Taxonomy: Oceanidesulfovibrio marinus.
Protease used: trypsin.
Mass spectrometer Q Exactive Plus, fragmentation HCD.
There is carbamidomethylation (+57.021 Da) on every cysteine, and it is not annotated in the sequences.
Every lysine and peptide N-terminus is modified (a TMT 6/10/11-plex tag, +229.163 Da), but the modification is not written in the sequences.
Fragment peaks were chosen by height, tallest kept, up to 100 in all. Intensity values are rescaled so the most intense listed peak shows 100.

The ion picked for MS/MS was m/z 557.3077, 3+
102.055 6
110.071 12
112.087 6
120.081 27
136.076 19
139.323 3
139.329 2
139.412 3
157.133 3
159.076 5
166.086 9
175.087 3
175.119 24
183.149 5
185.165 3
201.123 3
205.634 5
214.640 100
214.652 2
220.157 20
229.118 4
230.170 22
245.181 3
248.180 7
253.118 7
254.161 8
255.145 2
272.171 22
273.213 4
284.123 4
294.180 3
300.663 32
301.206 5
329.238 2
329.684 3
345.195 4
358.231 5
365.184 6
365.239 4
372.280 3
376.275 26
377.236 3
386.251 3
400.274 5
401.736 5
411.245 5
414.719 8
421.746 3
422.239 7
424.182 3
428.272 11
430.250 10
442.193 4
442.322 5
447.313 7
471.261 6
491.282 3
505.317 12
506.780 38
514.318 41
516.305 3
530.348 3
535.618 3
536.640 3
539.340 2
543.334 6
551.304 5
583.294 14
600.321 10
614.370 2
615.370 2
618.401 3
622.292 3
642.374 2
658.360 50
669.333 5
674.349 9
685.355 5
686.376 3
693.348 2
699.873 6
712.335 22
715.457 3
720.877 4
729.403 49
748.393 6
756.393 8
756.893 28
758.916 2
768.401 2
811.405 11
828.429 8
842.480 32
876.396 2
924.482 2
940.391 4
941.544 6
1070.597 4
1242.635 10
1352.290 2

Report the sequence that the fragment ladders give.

Precursor (3+) at m/z 557.3077: neutral mass 1668.901 Da.

y series from the C-terminal end, starting value H2O + H+ (19.018):
y1 175.119: +156.101 = R
y2 272.171: +97.052 = P
y3 428.272: +156.101 = R
y5 600.321: +172.049 = a mass that would fit D + G
y7 828.429: +228.108 = a mass that would fit D + L/I, or E + V, or M + P
Gap between the last y ion and the whole peptide (MH+): 841.48 = a stretch of undetermined residues

b fragments, read from the N-terminus, starting with one proton (1.007):
b1 301.206: +300.199 = A with the terminal +229.16
b2 430.250: +129.044 = E
b3 543.334: +113.084 = L/I
b4 658.360: +115.026 = D
b5 729.403: +71.043 = A
b6 842.480: +113.077 = L/I
b7 941.544: +99.064 = V
b8 1070.597: +129.053 = E
b10 1242.635: +172.038 = a mass that would fit D + G
What is left from the last b ion to MH+ less water: 409.26 = a stretch of undetermined residues

That gives AELDALVE{172.038}RPR; these steps do not settle the rest. Each L may be isoleucine.

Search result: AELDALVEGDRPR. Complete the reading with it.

The gap of 172.038 is GD, calculated 172.048.
The whole peptide comes to 1668.900 Da, against 1668.901 measured.

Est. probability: 0.99
Peak labels: {"214.640": "y3²⁺", "658.360": "b4", "729.403": "b5", "506.780": "y9²⁺", "300.663": "y5²⁺", "842.480": "b6", "175.119": "y1", "230.170": "tag ion", "712.335": "y6-NH3", "272.171": "y2", "583.294": "y5-NH3", "428.272": "y3", "811.405": "y7-NH3", "430.250": "b2", "1242.635": "b10", "600.321": "y5", "254.161": "y2-H2O", "828.429": "y7", "414.719": "y7²⁺", "102.055": "E immonium", "699.873": "b11²⁺", "941.544": "b7", "543.334": "b3", "112.087": "R-NH3 immonium", "748.393": "b12²⁺", "471.261": "y8²⁺", "365.184": "y6²⁺", "551.304": "precursor-H2O³⁺", "301.206": "b1", "411.245": "y3-NH3", "685.355": "y12²⁺", "229.118": "internal LD", "273.213": "a1", "1070.597": "b8", "201.123": "internal LD-CO", "924.482": "y8-NH3", "255.145": "y2-NH3"}